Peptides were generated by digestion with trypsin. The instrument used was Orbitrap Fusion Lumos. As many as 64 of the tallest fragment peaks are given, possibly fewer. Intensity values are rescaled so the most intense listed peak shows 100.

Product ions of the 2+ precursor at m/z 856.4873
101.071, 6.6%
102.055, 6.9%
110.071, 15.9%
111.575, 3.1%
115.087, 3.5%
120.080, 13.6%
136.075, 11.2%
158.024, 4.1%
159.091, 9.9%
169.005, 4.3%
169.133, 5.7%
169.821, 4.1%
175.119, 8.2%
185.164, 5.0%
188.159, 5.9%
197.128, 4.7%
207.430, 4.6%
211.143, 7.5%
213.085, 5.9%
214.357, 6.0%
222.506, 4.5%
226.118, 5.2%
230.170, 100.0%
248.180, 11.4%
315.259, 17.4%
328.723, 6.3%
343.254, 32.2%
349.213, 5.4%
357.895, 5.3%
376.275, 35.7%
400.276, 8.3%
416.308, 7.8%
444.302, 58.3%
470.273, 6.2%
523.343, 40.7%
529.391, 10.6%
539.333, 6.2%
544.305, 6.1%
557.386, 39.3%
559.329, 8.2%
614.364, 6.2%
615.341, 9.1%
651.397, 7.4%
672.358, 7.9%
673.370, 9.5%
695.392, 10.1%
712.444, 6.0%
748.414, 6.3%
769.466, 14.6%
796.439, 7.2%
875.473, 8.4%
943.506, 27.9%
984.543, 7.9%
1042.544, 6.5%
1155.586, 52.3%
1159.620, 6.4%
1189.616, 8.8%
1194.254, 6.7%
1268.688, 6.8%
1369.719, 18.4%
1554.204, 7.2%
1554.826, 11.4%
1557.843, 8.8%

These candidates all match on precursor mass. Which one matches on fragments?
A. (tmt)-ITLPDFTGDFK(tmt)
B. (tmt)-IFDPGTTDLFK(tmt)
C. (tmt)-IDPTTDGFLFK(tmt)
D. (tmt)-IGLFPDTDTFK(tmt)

A, i.e. (tmt)-ITLPDFTGDFK(tmt). Matched b and y fragment ions: 11 for A, 5 for B, 5 for C and 6 for D.

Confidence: firm, 99%
Peak annotations:
  120.080 imm. F
  211.143 int. LP
  213.085 int. PD
  230.170 tag ion
  315.259 a1
  343.254 b1
  376.275 y1
  416.308 a2
  444.302 b2
  523.343 y2
  529.391 a3
  557.386 b3
  695.392 y4
  769.466 b5
  796.439 y5
  943.506 y6
  1155.586 y8
  1369.719 y10